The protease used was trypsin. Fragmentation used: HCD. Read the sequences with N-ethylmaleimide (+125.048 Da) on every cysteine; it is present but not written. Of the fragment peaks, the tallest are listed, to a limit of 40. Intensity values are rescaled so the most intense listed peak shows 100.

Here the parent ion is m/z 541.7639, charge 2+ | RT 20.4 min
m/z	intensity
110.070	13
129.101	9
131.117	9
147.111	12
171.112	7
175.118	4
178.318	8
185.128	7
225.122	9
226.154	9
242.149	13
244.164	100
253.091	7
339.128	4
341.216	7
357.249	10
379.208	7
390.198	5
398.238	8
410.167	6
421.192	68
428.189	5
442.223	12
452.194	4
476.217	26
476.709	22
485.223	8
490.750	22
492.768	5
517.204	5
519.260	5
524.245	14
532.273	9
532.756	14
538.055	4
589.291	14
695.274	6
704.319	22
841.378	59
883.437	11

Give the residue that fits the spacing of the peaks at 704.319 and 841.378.
gap=137.059; residue=histidine (H); residue mass=137.059

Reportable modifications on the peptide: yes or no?
No, there is none to report.

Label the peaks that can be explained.
110.070 = Imm-H; 129.101 = y1-H2O; 147.111 = y1; 225.122 = b2-NH3; 242.149 = b2; 253.091 = HD internal; 379.208 = b3; 390.198 = y3; 421.192 = y7^2; 476.709 = y8-NH3^2; 485.223 = y8^2; 532.756 = precursor-H2O^2; 589.291 = y5; 704.319 = y6; 841.378 = y7

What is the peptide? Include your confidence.
- IQHDAQNEK (prob. 99%)

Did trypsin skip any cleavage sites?
None present.

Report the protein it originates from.
Nucleolar GTP-binding protein 2 (FGENESH: predicted gene_5.436, A0A0K3CET4, Rhodotorula toruloides), residues 1068 to 1076 (shared; other genes: 2).